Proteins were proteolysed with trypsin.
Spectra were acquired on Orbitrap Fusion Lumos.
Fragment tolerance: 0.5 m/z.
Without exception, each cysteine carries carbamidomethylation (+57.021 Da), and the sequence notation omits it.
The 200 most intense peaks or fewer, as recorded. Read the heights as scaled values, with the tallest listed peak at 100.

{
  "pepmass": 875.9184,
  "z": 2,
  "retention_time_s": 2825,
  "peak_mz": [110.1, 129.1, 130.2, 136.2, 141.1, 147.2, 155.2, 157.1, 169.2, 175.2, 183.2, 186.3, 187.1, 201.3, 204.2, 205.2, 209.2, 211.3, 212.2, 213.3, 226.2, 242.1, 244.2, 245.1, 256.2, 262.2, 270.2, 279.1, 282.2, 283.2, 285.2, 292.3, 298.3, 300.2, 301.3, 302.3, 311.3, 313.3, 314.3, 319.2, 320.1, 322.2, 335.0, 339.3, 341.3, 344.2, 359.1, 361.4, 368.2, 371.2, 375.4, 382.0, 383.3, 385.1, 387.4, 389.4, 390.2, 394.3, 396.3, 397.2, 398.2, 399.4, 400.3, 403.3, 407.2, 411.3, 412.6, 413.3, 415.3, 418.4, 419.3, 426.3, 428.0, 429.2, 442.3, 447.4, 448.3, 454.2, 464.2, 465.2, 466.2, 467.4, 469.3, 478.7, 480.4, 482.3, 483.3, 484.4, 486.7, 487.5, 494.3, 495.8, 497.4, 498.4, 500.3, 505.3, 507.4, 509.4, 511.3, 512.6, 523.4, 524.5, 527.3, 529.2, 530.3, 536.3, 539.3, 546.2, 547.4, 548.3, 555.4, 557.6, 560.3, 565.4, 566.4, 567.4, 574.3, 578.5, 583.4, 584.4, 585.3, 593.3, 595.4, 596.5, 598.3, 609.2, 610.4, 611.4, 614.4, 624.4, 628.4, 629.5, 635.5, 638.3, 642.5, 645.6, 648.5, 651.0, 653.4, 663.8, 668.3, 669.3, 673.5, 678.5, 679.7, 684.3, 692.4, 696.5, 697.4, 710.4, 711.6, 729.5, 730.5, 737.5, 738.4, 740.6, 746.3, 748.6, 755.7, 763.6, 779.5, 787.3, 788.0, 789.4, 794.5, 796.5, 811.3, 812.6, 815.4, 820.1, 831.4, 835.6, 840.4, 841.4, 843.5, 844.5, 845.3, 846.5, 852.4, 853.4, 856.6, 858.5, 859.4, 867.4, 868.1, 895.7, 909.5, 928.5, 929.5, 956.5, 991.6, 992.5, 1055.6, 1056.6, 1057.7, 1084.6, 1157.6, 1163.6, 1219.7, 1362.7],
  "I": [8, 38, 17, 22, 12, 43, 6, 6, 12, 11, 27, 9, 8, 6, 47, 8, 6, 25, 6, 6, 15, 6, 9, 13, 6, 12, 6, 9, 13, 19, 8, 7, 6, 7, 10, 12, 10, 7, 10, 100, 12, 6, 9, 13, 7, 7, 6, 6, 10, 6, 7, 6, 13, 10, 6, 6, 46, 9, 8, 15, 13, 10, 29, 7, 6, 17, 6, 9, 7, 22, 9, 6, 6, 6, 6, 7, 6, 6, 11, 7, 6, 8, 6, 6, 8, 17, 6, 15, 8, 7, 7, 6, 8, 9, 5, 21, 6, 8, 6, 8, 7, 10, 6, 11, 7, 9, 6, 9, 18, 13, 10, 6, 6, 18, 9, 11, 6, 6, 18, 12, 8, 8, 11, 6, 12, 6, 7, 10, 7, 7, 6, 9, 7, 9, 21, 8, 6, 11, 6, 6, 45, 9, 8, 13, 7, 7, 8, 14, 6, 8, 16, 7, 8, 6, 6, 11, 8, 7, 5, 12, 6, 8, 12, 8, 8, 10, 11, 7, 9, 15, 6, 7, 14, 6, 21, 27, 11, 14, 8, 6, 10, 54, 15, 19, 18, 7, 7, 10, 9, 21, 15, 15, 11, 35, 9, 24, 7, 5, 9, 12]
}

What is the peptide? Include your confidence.
LPAGGQATPM[Oxidation]TYEVDGK
Probability correct: 99%

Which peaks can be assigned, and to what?
147.2 = y1, 204.2 = y2, 319.2 = y3, 418.4 = y4, 547.4 = y5, 710.4 = y6, 1055.6 = y9, 211.3 = b2, 282.2 = b3, 339.3 = b4, 396.3 = b5, 524.5 = b6, 595.4 = b7, 696.5 = b8, 129.1 = y1-H2O, 186.3 = y2-H2O, 302.3 = y3-NH3, 400.3 = y4-H2O, 692.4 = y6-H2O, 507.4 = b6-NH3, 183.2 = a2, 311.3 = a4, 678.5 = b8-H2O or y12^2, 136.2 = imm. Y, 419.3 = y4 M+1, 697.4 = b8 M+1

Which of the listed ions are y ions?
y1, y2, y3, y4, y5, y6 and y9.

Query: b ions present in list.
b2, b3, b4, b5, b6, b7 and b8.

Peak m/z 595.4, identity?
That's b7 at m/z 595.4, in other words the first 7 residues (LPAGGQA), charge 1+.

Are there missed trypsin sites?
No.